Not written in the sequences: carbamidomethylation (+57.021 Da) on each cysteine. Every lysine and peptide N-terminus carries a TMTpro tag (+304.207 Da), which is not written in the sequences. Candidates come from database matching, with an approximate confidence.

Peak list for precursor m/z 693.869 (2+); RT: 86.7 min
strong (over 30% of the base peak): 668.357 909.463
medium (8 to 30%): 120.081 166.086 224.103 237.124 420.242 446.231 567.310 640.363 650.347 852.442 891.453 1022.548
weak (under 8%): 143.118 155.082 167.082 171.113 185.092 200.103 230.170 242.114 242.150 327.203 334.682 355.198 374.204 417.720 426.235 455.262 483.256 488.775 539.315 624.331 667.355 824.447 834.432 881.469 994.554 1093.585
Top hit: DFTPSGIAGAF
ID confidence: 99%
Mods: only the fixed ones | Theoretical neutral mass: 1385.7152 Da | Share of listed intensity explained: 90% | Backbone bonds with an ion: 9 of 10 | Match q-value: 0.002 | Protein match: ATP synthase F(0) complex subunit f, mitochondrial (Atp5mf, P56135) | Residues: 28-38 | Termini: one end was not made by the enzyme | Order not shown by the fragments: P4-S5
Peak assignments:
166.086	y1+
237.124	y2+
420.242	b1+
567.310	b2+
668.357	b3+
852.442	b5+
909.463	b6+
1022.548	b7+
1093.585	b8+
650.347	b3-H2O+
834.432	b5-H2O+
891.453	b6-H2O+
539.315	a2+
640.363	a3+
824.447	a5+
881.469	a6+
994.554	a7+
143.118	internal GI-CO
167.082	internal PS-H2O
171.113	internal GI
185.092	internal PS
200.103	internal AGA
224.103	internal PSG-H2O
242.114	internal PSG
242.150	internal GIA
355.198	internal PSGI
426.235	internal PSGIA
483.256	internal PSGIAG
120.081	imm(F)

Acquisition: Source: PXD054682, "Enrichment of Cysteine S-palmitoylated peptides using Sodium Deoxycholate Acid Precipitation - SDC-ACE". Organisms in this study: Acyrthosiphon pisum and Mus musculus. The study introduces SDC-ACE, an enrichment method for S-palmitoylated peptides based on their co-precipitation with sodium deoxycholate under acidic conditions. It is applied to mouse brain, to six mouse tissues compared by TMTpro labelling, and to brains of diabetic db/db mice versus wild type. Carbonate membrane enrichment, NEM blocking of free cysteines, Lys-C/trypsin digestion, TMTpro labelling, SDC acid precipitation, DTT de-palmitoylation and iodoacetamide alkylation, high-pH RP fractionation into 20 fractions; nanoLC C18, Orbitrap Exploris 480, HCD. The digestion used trypsin. Fragmentation was done with HCD.